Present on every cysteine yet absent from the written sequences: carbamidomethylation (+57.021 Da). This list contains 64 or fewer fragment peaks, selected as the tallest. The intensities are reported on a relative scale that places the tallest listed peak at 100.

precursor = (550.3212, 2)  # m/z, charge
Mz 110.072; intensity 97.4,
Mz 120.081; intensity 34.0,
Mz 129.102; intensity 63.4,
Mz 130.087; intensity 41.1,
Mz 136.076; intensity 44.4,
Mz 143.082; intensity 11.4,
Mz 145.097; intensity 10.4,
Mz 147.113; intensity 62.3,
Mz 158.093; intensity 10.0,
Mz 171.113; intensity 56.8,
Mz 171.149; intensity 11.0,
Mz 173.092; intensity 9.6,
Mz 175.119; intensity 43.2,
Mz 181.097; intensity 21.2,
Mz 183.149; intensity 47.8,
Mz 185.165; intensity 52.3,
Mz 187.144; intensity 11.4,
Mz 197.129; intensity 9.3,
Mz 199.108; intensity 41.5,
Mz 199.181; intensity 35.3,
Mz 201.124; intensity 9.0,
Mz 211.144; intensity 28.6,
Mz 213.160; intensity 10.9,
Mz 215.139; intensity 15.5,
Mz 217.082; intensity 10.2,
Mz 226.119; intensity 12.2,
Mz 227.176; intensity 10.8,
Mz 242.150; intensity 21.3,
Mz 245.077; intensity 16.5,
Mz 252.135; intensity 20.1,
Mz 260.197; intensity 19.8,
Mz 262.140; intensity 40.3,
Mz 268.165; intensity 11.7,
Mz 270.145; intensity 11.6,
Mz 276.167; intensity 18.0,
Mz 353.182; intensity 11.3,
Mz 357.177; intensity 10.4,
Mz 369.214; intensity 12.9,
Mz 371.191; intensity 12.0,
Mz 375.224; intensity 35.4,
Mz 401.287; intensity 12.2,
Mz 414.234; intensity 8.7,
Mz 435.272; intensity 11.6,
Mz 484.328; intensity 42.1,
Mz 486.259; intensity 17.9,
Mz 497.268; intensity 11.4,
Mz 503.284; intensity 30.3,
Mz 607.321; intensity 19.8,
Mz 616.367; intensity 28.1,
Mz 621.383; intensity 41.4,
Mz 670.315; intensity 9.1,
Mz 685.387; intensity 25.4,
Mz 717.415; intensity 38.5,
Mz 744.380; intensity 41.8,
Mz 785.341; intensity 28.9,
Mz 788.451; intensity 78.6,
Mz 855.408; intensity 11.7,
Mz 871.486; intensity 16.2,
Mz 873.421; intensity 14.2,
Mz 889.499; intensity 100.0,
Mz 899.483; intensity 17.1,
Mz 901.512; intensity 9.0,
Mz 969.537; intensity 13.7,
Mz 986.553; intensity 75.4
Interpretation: LPTATLQLDK
ID confidence: 0.99
Chemical formula: C49H86N12O16; Monoisotopic mass: 1098.6285 Da; Error: -0.6 ppm; Bond coverage: 9 of 9; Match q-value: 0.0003; Neutral mass: 1098.628 Da; Residues whose order the peaks leave open: none
Interpreted peaks:
* 129.102 = y1-H2O
* 130.087 = y1-NH3
* 147.113 = y1
* 183.149 = a2
* 211.144 = b2
* 252.135 = internal PTA-H2O
* 262.140 = y2
* 270.145 = internal PTA
* 357.177 = internal QLD
* 371.191 = internal PTAT
* 375.224 = y3
* 414.234 = internal ATLQ
* 486.259 = y4-NH3
* 503.284 = y4
* 616.367 = y5
* 717.415 = y6
* 788.451 = y7
* 871.486 = y8-H2O
* 889.499 = y8
* 986.553 = y9

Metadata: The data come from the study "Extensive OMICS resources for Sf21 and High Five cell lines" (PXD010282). Species in the dataset: Spodoptera frugiperda and Trichoplusia ni. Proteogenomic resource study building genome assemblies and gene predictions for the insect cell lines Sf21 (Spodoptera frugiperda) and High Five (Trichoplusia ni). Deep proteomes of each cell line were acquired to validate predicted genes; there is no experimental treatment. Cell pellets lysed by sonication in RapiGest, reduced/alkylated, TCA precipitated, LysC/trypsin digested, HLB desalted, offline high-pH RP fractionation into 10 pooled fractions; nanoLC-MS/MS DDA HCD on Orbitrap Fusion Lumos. Recorded for this sample: strain: Sf21; material: cells; extract: tryptic peptides, high pH reversed-phase prefractionated; method: MaxQuant Andromeda peak list, HCD FTMS. The peptides come from proteins digested with trypsin. Peaks come from MaxQuant's processed lists, in which most multiply charged fragments are given as 1+.